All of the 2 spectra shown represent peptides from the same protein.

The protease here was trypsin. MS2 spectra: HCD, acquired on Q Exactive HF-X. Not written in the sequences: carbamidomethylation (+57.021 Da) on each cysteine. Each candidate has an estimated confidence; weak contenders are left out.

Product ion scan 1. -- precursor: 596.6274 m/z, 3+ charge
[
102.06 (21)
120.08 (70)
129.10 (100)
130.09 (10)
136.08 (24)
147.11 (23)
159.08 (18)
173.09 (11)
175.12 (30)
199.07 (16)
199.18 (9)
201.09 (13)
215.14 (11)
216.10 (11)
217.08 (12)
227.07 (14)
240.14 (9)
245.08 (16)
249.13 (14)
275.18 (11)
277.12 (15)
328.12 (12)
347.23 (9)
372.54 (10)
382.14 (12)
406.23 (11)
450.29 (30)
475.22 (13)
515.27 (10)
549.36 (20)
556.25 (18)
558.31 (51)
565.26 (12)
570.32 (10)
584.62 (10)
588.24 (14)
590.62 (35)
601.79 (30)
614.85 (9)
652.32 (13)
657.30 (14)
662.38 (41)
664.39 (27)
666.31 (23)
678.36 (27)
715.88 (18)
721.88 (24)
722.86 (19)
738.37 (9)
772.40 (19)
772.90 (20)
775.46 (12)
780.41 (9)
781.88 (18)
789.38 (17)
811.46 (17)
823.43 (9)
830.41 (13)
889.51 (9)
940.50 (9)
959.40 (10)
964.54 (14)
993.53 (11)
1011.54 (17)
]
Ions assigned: [(175.12, "y(1) +R"), (450.29, "y(3) +FK"), (549.36, "y(4) +V"), (275.18, "y(4)(2+)"), (664.39, "y(5) +D"), (811.46, "y(6) +F"), (406.23, "y(6)(2+)"), (940.50, "y(7) +E"), (1011.54, "y(8) +A"), (570.32, "y(9)(2+) +K"), (678.36, "y(11)(2+) +SE"), (721.88, "y(12)(2+) +S"), (772.40, "y(13)(2+) +T"), (515.27, "y(13)(3+)"), (245.08, "b(2) +ED"), (993.53, "y(8)-H2O"), (227.07, "b(2)-H2O"), (328.12, "b(3)-H2O"), (102.06, "a(1)"), (217.08, "a(2)"), (590.62, "parent-H2O(3+)"), (120.08, "immonium F"), (772.90, "y(13)(2+) M+1")]
Top candidate: EDTSSEKAEFDVFKR
Match probability: 99%

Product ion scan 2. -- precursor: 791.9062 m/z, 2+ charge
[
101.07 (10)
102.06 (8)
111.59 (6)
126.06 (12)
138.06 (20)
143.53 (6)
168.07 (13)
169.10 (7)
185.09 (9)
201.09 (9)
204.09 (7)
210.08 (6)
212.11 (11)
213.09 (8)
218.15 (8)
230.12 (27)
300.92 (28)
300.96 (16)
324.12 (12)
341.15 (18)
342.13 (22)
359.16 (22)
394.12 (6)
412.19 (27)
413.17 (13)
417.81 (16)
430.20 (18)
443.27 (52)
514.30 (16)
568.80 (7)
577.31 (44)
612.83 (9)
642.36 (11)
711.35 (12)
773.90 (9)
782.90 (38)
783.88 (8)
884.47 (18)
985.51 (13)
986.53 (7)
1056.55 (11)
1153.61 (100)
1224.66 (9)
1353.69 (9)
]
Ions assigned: [(218.15, "y(2) +AK"), (443.27, "y(4) +PQ"), (514.30, "y(5) +A"), (642.36, "y(6) +Q"), (884.47, "y(8) +NQ"), (985.51, "y(9) +T"), (1056.55, "y(10) +A"), (1153.61, "y(11) +P"), (577.31, "y(11)(2+)"), (1224.66, "y(12) +A"), (612.83, "y(12)(2+)"), (1353.69, "y(13) +E"), (230.12, "b(2) +QT"), (359.16, "b(3) +E"), (430.20, "b(4) +A"), (568.80, "y(11)-NH3(2+)"), (212.11, "b(2)-H2O"), (213.09, "b(2)-NH3"), (341.15, "b(3)-H2O"), (342.13, "b(3)-NH3"), (412.19, "b(4)-H2O"), (413.17, "b(4)-NH3"), (101.07, "a(1)"), (782.90, "parent-H2O(2+)"), (169.10, "int. AP"), (201.09, "int. EA"), (102.06, "immonium E")]
Top candidate: QTEAPATNQQAPQAK
Match probability: 99%

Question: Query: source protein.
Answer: Cell division protein FtsZ (ftsZ, A0AAW9K2R4, Carnobacterium maltaromaticum).

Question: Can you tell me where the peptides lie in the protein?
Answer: QTEAPATNQQAPQAK (344-358), EDTSSEKAEFDVFKR (384-398).

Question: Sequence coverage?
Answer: In residues: 30 of 424, or 7%.